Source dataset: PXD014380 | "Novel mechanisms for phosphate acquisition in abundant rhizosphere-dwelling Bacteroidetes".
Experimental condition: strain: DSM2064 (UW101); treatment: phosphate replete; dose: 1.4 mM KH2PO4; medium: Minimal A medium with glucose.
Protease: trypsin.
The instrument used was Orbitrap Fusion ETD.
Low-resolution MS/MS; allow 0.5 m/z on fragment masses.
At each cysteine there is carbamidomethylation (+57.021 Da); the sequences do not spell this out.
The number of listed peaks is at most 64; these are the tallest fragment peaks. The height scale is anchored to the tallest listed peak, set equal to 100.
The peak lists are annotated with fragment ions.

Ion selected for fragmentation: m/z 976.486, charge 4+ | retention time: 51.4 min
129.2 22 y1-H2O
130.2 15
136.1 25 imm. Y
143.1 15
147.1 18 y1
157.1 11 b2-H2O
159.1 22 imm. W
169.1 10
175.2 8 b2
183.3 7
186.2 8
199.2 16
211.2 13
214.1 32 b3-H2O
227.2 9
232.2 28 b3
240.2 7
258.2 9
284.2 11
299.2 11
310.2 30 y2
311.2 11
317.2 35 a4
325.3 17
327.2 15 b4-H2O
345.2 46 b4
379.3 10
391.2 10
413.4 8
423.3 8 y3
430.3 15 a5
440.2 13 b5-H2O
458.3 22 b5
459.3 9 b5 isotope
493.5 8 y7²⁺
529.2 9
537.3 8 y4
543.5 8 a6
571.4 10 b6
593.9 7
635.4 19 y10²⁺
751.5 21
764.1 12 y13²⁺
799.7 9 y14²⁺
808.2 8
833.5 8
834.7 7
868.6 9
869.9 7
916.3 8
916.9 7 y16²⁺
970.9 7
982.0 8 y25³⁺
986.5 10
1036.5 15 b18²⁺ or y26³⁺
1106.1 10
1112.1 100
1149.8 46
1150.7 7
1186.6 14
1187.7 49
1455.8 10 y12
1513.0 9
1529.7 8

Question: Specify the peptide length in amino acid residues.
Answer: A total of 34 residues.

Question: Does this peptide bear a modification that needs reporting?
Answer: No, none to report.

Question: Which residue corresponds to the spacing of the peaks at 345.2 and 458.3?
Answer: The residue mass of leucine or isoleucine (L/I) is 113.1, which matches the gap of 113.1.

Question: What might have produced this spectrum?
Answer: SSGIILPEYRLPTEAEWEYAAAADVGQREYNIYK (99%)